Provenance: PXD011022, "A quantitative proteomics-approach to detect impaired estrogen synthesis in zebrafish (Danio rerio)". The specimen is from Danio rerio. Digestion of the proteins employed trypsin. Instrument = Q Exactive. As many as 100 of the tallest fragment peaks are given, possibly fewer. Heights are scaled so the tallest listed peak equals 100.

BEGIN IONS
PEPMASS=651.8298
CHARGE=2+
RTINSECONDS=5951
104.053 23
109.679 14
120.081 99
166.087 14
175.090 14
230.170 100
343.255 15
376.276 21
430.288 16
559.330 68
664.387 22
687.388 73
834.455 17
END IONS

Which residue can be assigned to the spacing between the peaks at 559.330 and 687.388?
The two peaks differ by 128.058; this matches glutamine (Q), residue mass 128.059.

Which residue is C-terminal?
Phenylalanine, symbol F.

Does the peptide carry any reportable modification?
Yes. Reportable: a TMT 6/10/11-plex tag on the N-terminus.

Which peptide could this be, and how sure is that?
(+229.16)-ISEQFTAMF
Assignment confidence: 0.99

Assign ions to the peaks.
104.05 imm. M, 120.08 imm. F, 166.09 y1, 230.17 whole tag, 343.26 b1, 430.29 b2, 559.33 b3, 687.39 b4, 834.46 b5

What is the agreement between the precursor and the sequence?
The calculated m/z comes out at 651.8337, for an error of -6.0 ppm.

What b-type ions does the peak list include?
b1, b2, b3, b4 and b5.

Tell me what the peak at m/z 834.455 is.
Peak at m/z 834.455, assigned b5: the first 5 residues (ISEQF), charge 1+.